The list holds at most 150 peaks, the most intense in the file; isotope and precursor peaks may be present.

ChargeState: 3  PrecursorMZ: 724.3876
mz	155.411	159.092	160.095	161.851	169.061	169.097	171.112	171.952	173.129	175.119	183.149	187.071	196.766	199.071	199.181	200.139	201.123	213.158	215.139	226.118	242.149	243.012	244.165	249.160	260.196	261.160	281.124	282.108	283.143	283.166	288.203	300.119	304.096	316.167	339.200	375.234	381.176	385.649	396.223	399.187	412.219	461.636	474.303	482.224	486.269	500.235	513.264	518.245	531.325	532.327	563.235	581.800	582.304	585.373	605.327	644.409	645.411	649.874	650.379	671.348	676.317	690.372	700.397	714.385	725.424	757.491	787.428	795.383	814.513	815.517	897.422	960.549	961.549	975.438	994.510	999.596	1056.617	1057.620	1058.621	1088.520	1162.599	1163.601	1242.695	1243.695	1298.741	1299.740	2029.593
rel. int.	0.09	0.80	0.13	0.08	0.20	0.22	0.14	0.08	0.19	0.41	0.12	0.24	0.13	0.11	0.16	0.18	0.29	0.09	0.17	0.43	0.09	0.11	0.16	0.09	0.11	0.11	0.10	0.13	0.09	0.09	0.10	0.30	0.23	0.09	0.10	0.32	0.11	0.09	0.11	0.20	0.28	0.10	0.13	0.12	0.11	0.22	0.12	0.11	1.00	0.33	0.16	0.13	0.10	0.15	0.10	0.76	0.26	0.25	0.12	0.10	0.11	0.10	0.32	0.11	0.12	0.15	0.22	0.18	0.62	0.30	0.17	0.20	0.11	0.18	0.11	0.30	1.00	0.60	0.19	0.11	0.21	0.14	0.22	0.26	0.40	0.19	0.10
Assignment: ESTVTPSNLWGGQGLLGVSIR (firm)
PTMs: none
Formula: C95H155N27O31
Calculated monoisotopic mass: 2170.1382 Da
Matched intensity: 53%
Bonds covered: 12 of 20
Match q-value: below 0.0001
Protein: PDZ GRASP-type domain-containing protein (LOC127373537, A0A8C4DF36)
Protein positions: 81-101
Protein's organism: Dicentrarchus labrax
Neutral mass: 2170.141 Da
Residues whose order the peaks leave open: E1-T5, P6-L9, G12-Q13
Ion assignments: [(1056.617, "y11"), (531.325, "y5"), (159.092, "Imm-W"), (644.409, "y6"), (814.513, "y8"), (1057.620, "y11 iso1"), (175.119, "y1"), (532.327, "y5 iso1"), (375.234, "y3"), (815.517, "y8 iso1"), (300.119, "b3-H2O"), (999.596, "y10"), (201.123, "internal-TV"), (412.219, "internal-PSNL"), (1243.695, "y12 iso1"), (645.411, "y6 iso1"), (500.235, "b5-H2O"), (1242.695, "y12"), (399.187, "b4-H2O"), (1058.621, "y11 iso2"), (173.129, "internal-TV-CO"), (757.491, "y7"), (171.112, "internal-GL"), (160.095, "Imm-W iso1"), (474.303, "y4"), (199.071, "b2-H2O"), (518.245, "b5"), (288.203, "y2")]

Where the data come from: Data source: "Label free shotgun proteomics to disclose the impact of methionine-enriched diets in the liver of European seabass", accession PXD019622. Source organism: Dicentrarchus labrax. The sample: material: liver; time: 85 days of feeding. Protease for the digest: trypsin. The instrument used was Q Exactive.